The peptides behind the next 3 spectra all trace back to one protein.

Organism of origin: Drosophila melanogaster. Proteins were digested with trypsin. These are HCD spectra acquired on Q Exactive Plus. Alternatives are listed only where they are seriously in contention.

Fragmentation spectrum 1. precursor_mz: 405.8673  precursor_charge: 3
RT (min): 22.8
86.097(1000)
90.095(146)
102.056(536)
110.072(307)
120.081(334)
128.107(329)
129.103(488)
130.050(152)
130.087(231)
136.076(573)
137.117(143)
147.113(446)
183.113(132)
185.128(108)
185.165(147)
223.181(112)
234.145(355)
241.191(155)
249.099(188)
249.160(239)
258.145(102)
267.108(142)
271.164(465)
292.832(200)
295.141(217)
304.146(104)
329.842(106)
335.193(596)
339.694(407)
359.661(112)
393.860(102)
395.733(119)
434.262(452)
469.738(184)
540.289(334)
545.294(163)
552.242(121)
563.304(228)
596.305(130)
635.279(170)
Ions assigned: {"y1 +K": 147.113, "y2 +S": 234.145, "y3 +T": 335.193, "y4 +V": 434.262, "y5 +E": 563.304, "b2 +EH": 267.108, "b5 +LDG": 552.242, "y1-H2O": 129.103, "y1-NH3": 130.087, "y5-H2O": 545.294, "b2-H2O": 249.099, "b6-H2O": 635.279, "a1": 102.056, "immonium L/I": 86.097, "immonium H": 110.072}
Interpretation: EHLDGTEVTSK
Confidence: 99%

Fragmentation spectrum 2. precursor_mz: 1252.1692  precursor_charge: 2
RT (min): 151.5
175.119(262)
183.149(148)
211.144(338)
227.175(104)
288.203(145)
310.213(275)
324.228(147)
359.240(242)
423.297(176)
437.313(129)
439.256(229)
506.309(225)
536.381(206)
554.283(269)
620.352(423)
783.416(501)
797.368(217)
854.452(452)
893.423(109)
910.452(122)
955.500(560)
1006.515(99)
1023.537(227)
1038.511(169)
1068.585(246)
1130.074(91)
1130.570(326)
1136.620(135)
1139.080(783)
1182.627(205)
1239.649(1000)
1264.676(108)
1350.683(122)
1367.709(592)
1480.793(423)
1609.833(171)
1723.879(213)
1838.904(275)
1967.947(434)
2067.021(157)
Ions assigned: {"y1 +R": 175.119, "y2 +L": 288.203, "y3 +A": 359.240, "y4 +F": 506.309, "y5 +N": 620.352, "y6 +Y": 783.416, "y7 +A": 854.452, "y8 +T": 955.500, "y9 +L": 1068.585, "y10 +N": 1182.627, "y11 +G": 1239.649, "y12 +Q": 1367.709, "y13 +L": 1480.793, "y14 +E": 1609.833, "y15 +N": 1723.879, "y16 +D": 1838.904, "y17 +E": 1967.947, "y18 +V": 2067.021, "y20++ +PL": 1139.080, "b2 +LL": 227.175, "b3 +P": 324.228, "b4 +L": 437.313, "b5 +V": 536.381, "b9": 1023.537, "b10 +L": 1136.620, "b11 +Q": 1264.676, "y12-NH3": 1350.683, "y20-H2O++": 1130.074, "y20-NH3++": 1130.570, "b9-NH3": 1006.515, "LP-CO internal": 183.149, "LP internal": 211.144, "PLV internal": 310.213, "LPLV internal": 423.297, "PLVE internal": 439.256, "PLVED internal": 554.283}
Interpretation: LLPLVEDNELQGNLTAYNFALR
Confidence: 99%

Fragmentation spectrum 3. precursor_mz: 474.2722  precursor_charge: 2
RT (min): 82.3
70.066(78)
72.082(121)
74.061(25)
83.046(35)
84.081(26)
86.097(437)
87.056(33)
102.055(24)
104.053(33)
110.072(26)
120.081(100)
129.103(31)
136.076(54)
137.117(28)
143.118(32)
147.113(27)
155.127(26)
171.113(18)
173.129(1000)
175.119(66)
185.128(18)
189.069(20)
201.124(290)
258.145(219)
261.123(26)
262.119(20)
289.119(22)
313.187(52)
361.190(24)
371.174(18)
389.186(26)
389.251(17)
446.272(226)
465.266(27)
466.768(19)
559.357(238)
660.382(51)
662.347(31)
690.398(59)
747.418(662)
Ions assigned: {"y1 +R": 175.119, "y3 +TI": 389.251, "y4 +G": 446.272, "y5 +L": 559.357, "y6 +M": 690.398, "y7 +G": 747.418, "b2 +SL": 201.124, "b3 +G": 258.145, "b4 +M": 389.186, "b4-H2O": 371.174, "a2": 173.129, "a4": 361.190, "precursor-H2O++": 465.266, "LG-CO internal": 143.118, "LG internal": 171.113, "GM internal": 189.069, "immonium T": 74.061, "immonium L/I": 86.097, "immonium M": 104.053}
Interpretation: SLGMLGTIR
Confidence: 99%

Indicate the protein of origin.
Nedd8-activating enzyme E1 regulatory subunit (APP-BP1, Q9VTE9).

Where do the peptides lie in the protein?
SLGMLGTIR (160-168), EHLDGTEVTSK (199-209), LLPLVEDNELQGNLTAYNFALR (401-422).

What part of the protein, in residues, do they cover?
8% coverage, from 42 of 524 residues.